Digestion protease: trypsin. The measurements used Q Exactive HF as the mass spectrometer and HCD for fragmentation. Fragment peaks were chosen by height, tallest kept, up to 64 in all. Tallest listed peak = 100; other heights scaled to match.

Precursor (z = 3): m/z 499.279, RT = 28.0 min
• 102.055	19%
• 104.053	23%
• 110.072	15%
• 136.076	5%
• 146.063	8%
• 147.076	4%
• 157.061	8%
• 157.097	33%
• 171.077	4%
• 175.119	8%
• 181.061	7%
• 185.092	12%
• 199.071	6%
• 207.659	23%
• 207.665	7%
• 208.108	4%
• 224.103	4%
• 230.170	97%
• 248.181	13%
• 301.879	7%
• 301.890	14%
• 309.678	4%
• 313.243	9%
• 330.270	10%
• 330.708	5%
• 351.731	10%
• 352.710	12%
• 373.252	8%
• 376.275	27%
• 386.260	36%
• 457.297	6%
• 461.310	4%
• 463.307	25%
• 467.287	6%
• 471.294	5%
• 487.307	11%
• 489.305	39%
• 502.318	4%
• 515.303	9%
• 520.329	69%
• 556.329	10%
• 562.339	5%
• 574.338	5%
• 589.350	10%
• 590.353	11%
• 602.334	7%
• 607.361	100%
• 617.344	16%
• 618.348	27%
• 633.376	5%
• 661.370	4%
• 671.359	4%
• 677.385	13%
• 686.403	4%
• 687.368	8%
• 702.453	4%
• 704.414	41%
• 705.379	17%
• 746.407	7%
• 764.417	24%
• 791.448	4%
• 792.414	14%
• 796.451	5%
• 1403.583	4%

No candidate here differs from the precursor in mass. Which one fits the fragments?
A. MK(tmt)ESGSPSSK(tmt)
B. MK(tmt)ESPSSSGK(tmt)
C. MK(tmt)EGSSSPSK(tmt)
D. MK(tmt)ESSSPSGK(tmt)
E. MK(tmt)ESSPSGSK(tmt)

E; MK(tmt)ESSPSGSK(tmt). Matched fragment ions of the b and y series: 7 for A, 8 for B, 5 for C, 10 for D and 12 for E.

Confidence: firm
Peak annotations:
- 102.055: Imm-E
- 104.053: Imm-M
- 157.097: internal SP-CO
- 185.092: internal SP
- 230.170: tag ion
- 309.678: b3^2
- 352.710: y5^2
- 376.275: y1
- 461.310: a2
- 463.307: y2
- 471.294: b2-H2O
- 487.307: internal K(tmt)E
- 489.305: b2
- 502.318: y3-H2O
- 520.329: y3
- 556.329: internal K(tmt)ES-H2O
- 574.338: internal K(tmt)ES
- 589.350: y4-H2O
- 590.353: a3
- 607.361: y4
- 618.348: b3
- 661.370: internal K(tmt)ESS
- 677.385: a4
- 686.403: y5-H2O
- 687.368: b4-H2O
- 704.414: y5
- 705.379: b4
- 764.417: a5
- 791.448: y6
- 792.414: b5